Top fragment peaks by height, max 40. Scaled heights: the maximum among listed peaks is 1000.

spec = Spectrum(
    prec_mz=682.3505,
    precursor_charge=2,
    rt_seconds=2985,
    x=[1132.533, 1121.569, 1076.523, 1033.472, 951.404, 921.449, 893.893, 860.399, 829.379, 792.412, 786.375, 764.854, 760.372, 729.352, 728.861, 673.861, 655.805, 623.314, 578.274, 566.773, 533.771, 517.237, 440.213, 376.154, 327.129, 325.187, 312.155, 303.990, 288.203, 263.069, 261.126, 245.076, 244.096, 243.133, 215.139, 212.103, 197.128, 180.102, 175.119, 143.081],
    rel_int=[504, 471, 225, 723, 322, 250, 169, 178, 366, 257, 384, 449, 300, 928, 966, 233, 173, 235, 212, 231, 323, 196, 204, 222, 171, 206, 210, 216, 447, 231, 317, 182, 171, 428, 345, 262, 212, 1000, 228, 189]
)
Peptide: LESLETLSSEQK
Match confidence: 90%
Formula: C57H98N14O24
Mass error: -1.0 ppm
Matched intensity: 16%
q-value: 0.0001
Precursor neutral mass: 1362.686 Da
Residues whose order the peaks leave open: L1-E2, S3-L4, T6-L7, S8-K12
Matched peaks: 215.14 a2, 243.13 b2, 312.16 b3-H2O, 578.27 y5, 792.41 y7, 921.45 y8, 1121.57 y10

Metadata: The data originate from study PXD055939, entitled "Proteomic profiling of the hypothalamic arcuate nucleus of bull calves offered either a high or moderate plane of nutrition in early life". The sample under study is from Bos taurus. Sample details: material: hypothalamic arcuate nucleus. Peptides were produced with trypsin as the protease. Instrument: Q Exactive HF, HCD.